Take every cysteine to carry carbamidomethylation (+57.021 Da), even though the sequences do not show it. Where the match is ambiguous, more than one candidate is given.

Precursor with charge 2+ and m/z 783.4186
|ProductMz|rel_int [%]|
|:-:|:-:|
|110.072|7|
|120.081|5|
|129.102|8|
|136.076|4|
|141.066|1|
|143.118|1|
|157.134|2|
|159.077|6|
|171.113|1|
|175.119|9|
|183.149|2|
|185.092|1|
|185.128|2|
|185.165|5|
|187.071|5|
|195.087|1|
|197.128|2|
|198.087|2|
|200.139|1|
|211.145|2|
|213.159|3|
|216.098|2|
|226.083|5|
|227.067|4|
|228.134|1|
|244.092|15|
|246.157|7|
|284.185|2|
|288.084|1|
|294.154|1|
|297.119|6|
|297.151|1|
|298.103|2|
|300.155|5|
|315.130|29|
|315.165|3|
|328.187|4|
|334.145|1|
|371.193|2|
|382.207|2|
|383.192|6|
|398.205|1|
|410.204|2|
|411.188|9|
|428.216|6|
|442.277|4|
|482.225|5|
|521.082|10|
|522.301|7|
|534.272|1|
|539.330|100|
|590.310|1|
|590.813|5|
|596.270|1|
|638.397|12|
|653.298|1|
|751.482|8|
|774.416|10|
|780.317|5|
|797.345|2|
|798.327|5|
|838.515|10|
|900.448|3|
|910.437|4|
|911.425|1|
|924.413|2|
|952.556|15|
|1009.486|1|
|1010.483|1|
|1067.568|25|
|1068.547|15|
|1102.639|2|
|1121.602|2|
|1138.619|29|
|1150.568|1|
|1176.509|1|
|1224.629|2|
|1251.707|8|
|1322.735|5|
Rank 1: QDALADNSLVPPVAR
Estimated probability: 99%
Next best: n/a
Formula: C67H112N20O23
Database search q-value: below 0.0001
Protein: cytochrome-c oxidase (coxB, Q1CZF2)
Position in protein: 221-235
Identified fragments: 539.330 (y5); 315.130 (b3); 1138.619 (y11); 952.556 (y9); 244.092 (b2); 638.397 (y6); 838.515 (y8); 774.416 (parent-H2O 2+); 175.119 (y1); 411.188 (b4-NH3); 1251.707 (y12); 751.482 (y7); 522.301 (y5-NH3); 246.157 (y2); 159.077 (internal DA-CO); 297.119 (b3-H2O); 428.216 (b4); 300.155 (internal DAL); 798.327 (b8-NH3); 482.225 (b5-NH3); 185.165 (internal LV-CO); 1322.735 (y13); 226.083 (b2-H2O); 187.071 (internal DA); 227.067 (b2-NH3); 442.277 (y4); 213.159 (internal LV); 315.165 (internal NSL); 410.204 (b4-H2O); 298.103 (b3-NH3); 371.193 (internal DALA); 197.128 (internal VP); 157.134 (internal AL-CO); 797.345 (b8-H2O); 1121.602 (y11-NH3); 185.128 (internal AL); 216.098 (a2); 1010.483 (b10-NH3); 1009.486 (b10-H2O); 596.270 (b6-H2O); 171.113 (internal VA); 143.118 (internal VA-CO)

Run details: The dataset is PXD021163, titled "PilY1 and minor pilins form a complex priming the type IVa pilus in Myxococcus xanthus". The sample derives from Myxococcus xanthus DK 1622. Conditions of this sample: strain: DK1622 derivative. The proteins had been digested by trypsin. Note that the instrument was Q Exactive.